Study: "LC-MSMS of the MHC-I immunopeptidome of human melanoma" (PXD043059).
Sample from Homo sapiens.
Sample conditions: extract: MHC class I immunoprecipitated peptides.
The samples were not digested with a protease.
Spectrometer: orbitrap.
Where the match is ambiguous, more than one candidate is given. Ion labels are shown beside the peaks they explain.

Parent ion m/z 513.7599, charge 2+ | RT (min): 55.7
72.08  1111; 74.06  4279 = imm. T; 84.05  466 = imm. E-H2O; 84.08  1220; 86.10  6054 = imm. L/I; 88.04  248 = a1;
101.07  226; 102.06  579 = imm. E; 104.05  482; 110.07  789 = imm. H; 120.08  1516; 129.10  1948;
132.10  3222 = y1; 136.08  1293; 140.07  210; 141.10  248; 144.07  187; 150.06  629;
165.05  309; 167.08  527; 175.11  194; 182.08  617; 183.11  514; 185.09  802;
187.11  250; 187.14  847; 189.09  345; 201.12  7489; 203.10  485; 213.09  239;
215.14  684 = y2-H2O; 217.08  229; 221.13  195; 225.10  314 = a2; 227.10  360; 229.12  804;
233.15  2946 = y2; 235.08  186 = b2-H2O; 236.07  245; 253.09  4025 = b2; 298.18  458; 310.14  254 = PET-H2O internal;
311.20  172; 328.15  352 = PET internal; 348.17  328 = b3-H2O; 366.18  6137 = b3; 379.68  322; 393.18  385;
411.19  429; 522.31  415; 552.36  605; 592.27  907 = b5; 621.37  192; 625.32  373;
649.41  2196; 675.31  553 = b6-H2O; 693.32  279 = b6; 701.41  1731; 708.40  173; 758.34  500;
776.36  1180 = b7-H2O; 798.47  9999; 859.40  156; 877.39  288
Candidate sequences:
1) DHLPETTTI | near certain
Mods: none | Chemical formula: C44H71N11O17 | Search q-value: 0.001 | Taxon: Homo sapiens | Precursor neutral mass: 1025.505 Da